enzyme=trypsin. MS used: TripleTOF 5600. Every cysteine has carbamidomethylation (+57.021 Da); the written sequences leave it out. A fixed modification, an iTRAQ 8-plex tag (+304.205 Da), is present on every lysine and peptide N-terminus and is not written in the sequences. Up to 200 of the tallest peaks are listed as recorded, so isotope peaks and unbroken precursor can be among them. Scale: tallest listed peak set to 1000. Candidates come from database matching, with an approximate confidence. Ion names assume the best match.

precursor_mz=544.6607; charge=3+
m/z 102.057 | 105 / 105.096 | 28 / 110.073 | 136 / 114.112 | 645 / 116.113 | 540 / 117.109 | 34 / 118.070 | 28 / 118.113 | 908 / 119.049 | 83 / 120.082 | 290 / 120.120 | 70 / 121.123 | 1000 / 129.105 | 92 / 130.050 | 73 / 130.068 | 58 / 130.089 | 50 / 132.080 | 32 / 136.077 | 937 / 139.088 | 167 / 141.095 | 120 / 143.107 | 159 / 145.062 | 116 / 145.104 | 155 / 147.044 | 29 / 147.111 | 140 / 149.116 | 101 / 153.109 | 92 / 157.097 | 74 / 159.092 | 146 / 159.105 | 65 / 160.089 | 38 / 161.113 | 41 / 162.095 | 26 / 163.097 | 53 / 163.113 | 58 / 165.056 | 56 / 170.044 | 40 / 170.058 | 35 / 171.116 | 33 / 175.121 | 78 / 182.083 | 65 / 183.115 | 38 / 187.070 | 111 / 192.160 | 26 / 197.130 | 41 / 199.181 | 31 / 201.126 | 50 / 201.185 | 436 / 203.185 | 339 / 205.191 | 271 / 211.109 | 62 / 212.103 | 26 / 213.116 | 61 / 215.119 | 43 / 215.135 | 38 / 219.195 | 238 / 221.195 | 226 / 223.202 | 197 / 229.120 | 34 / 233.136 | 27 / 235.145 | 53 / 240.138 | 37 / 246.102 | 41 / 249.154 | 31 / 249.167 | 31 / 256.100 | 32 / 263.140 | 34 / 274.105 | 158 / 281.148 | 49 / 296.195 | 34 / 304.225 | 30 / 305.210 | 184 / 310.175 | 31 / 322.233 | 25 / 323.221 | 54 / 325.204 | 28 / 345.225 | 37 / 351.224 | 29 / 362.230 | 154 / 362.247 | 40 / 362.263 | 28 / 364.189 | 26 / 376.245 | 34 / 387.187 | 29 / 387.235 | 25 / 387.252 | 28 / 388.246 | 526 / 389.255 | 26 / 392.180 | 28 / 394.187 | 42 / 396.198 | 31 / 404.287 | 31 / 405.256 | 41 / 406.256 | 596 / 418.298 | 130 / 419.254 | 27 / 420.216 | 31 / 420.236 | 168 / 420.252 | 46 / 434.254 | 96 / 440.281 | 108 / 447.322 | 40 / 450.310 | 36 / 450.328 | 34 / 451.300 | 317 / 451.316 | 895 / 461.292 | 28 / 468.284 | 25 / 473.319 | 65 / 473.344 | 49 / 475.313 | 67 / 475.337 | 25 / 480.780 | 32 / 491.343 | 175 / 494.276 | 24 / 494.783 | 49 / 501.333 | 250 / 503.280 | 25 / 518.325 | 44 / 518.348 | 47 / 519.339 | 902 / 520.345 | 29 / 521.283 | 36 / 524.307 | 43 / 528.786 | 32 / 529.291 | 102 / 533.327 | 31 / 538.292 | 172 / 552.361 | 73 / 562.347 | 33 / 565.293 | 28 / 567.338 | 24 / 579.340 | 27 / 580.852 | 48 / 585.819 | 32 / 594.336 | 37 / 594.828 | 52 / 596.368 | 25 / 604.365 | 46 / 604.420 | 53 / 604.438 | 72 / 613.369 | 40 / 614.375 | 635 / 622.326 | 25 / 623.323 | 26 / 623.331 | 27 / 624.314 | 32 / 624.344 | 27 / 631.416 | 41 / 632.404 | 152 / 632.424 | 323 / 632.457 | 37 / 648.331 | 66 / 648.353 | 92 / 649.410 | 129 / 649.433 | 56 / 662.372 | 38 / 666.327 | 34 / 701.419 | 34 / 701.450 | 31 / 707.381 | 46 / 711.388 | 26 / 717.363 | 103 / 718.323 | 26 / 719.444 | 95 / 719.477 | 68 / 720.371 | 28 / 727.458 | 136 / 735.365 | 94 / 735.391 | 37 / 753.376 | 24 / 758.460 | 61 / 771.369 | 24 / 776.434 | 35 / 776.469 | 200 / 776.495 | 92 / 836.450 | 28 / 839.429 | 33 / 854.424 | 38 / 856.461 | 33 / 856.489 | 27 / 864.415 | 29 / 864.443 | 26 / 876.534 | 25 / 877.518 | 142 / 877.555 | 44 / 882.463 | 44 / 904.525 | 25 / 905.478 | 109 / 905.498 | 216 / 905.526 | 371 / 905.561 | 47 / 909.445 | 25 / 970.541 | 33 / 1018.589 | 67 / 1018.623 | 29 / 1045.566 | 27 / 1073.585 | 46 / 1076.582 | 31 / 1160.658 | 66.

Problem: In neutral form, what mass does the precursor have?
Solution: Taking the proton mass 1.00728 off the m/z and then multiplying by 3 gives 1630.960 Da.

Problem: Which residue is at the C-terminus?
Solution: Lysine [K].

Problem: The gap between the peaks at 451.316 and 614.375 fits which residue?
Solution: A gap of 163.059 fits tyrosine (Y), residue mass 163.063.

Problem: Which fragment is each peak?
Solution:
* 451.316 = y1 +K
* 614.375 = y2 +Y
* 727.458 = y3 +L
* 856.489 = y4 +E
* 406.256 = b1 +T
* 519.339 = b2 +L
* 632.424 = b3 +I
* 719.444 = b4 +S
* 776.469 = b5 +G
* 905.526 = b6 +E
* 1018.589 = b7 +L
* 596.368 = y2-18
* 420.252 = y4-17(2+)
* 501.333 = b2-18
* 701.450 = b4-18
* 758.460 = b5-18
* 491.343 = a2
* 604.438 = a3
* 877.518 = a6
* 136.077 = Imm-Y
* 305.210 = whole tag
* 114.112 = reporter ion
* 116.113 = reporter ion
* 117.109 = reporter ion
* 118.113 = reporter ion
* 120.120 = reporter ion
* 121.123 = reporter ion
* 520.345 = b2 13C

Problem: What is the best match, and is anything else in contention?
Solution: TLISGELYK, confident, 99%

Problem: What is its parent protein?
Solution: Ig-like domain-containing protein (GPA33, A0ABI7X1Z9), residues 78 to 86.

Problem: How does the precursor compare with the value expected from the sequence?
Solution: The m/z should be 544.6658 in theory, so the error is -9.3 ppm.

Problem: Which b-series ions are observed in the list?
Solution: b1, b2, b3, b4, b5, b6 and b7.

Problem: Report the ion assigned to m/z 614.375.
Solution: m/z 614.375 is labelled y2, which refers to the last 2 residues (YK), charge 1+.